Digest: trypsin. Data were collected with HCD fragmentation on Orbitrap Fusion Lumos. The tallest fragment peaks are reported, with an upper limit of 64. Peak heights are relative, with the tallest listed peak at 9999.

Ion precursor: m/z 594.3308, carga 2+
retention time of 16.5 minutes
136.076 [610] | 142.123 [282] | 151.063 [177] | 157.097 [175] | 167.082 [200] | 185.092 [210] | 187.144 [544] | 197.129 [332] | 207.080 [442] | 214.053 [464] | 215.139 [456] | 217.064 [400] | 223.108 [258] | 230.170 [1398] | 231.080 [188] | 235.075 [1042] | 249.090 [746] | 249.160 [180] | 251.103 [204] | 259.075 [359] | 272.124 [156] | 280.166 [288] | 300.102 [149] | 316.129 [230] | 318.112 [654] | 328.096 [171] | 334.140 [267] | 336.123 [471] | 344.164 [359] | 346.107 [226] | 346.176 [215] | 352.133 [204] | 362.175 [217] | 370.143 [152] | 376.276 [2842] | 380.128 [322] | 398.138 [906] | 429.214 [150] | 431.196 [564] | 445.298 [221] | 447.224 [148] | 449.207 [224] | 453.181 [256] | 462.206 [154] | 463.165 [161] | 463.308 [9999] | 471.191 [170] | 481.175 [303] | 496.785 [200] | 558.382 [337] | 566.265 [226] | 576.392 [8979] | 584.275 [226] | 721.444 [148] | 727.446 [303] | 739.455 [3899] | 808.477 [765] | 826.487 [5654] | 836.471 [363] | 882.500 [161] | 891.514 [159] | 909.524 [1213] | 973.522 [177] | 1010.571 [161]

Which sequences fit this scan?
LTM[Oxidation]SYLSK[TMT6plex], probability 99%

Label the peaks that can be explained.
y1	376.28
y2	463.31
y3	576.39
y4	739.46
y5	826.49
y6	973.52
b2	215.14
b3	362.18
b4	449.21
y2-H2O	445.30
y3-H2O	558.38
y4-H2O	721.44
y5-H2O	808.48
y6-CH4SO	909.52
y7-CH4SO	1010.57
b2-H2O	197.13
b3-H2O	344.16
b4-H2O	431.20
a2	187.14
internal M[Oxidation]S-CO	207.08
internal M[Oxidation]S-H2O	217.06
internal SY-CO	223.11
internal TM[Oxidation]-H2O	231.08
internal M[Oxidation]S	235.08
internal TM[Oxidation]	249.09
internal SY	251.10
internal TM[Oxidation]S-H2O	318.11
internal TM[Oxidation]S	336.12
internal M[Oxidation]SY-H2O	380.13
internal M[Oxidation]SY	398.14
Y immonium	136.08
cleaved tag	230.17

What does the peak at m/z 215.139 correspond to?
Ion: b2. m/z: 215.139. Corresponds to the first 2 residues (LT), charge 1+.